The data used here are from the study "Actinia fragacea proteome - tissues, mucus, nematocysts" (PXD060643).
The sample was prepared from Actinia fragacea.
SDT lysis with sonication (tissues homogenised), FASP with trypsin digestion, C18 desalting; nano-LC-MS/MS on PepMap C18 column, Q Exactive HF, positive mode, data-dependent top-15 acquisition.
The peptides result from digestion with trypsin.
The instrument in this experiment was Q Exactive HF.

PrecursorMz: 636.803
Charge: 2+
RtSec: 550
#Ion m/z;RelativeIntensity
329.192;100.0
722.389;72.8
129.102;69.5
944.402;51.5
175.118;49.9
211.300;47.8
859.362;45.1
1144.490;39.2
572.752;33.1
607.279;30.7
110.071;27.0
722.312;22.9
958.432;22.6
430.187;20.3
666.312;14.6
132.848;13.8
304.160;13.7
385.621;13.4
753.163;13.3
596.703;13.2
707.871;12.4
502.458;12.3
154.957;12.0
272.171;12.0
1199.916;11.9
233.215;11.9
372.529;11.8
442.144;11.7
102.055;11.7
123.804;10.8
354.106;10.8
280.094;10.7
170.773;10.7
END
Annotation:
175.118	y1
272.171	y2
329.192	y3
607.279	y5
722.312	y6
859.362	y7
430.187	y7++
958.432	y8
1144.490	y10
572.752	y10++
666.312	b6
944.402	b8
102.055	immonium E
110.071	immonium H
Best candidate: KGEVHDYDGPR (prob. 99%)
Modifications: none
Elemental formula: C54H81N17O19
Calculated mass: 1271.5895 Da
Matched intensity: 56%
Bonds covered: 8 of 10
Source protein: Protein disulfide-isomerase (LOC116301764, A0A6P8IJX6)
Neutral mass: 1271.591 Da
Residues whose order the peaks leave open: G2-E3, Y7-D8